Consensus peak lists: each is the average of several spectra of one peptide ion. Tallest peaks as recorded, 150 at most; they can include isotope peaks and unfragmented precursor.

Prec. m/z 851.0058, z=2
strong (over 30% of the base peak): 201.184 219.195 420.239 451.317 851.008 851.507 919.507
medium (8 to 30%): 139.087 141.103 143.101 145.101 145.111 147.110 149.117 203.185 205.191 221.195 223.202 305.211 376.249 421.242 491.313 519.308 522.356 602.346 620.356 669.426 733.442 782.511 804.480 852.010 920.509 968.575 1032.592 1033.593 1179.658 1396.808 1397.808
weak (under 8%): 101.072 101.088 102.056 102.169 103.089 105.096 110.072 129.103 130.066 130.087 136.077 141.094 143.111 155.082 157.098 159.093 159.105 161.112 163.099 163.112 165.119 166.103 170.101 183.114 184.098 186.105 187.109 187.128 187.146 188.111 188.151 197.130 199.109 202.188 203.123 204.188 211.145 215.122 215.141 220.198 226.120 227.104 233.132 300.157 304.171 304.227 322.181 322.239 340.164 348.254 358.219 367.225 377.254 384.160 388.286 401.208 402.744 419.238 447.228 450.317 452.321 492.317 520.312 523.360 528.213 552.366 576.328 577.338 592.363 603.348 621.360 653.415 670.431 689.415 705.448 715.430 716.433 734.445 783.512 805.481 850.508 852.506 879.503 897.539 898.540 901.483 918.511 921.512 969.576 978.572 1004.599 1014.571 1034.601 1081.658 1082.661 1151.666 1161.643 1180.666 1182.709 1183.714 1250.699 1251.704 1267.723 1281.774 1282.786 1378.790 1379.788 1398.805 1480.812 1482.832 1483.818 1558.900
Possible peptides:
* [iTRAQ8plex]-DVTIADLFAK[iTRAQ8plex], very strong
Modifications: an iTRAQ 8-plex tag on the N-terminus and an iTRAQ 8-plex tag on K10 | Molecular formula: C64[13C]14H129N17[15N]2O22 | Bond coverage: 9 of 9 | From protein: Glucose-6-phosphate isomerase (pgi, P0A6T1) | Taxon: Escherichia coli | Residues the ladder does not order: none
Fragment ions:
187.15 → internal-TI-CO
197.13 → internal-TI-H2O
215.14 → internal-TI
300.16 → internal-IAD
305.21 → intact tag
401.21 → internal-TIAD
420.24 → b1
421.24 → b1 M+1
447.23 → internal-ADLF
451.32 → y1
452.32 → y1 M+1
491.31 → a2
492.32 → a2 M+1
519.31 → b2
520.31 → b2 M+1
522.36 → y2
523.36 → y2 M+1
592.36 → a3
602.35 → b3-H2O
603.35 → b3-H2O M+1
620.36 → b3
621.36 → b3 M+1
669.43 → y3
670.43 → y3 M+1
705.45 → a4
715.43 → b4-H2O
716.43 → b4-H2O M+1
733.44 → b4
734.45 → b4 M+1
782.51 → y4
783.51 → y4 M+1
804.48 → b5
805.48 → b5 M+1
851.01 → precursor(2+)
851.51 → precursor(2+) M+1
852.01 → precursor(2+) M+2
852.51 → precursor(2+) M+3
897.54 → y5
898.54 → y5 M+1
919.51 → b6
920.51 → b6 M+1
921.51 → b6 M+2
968.58 → y6
969.58 → y6 M+1
1004.60 → a7
1014.57 → b7-H2O
1032.59 → b7
1033.59 → b7 M+1
1034.60 → b7 M+2
1081.66 → y7
1082.66 → y7 M+1
1151.67 → a8
1161.64 → b8-H2O
1179.66 → b8
1180.67 → b8 M+1
1182.71 → y8
1183.71 → y8 M+1
1250.70 → b9
1251.70 → b9 M+1
1281.77 → y9
1282.79 → y9 M+1

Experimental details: This one is from Escherichia coli. For these spectra the fragmentation method was HCD.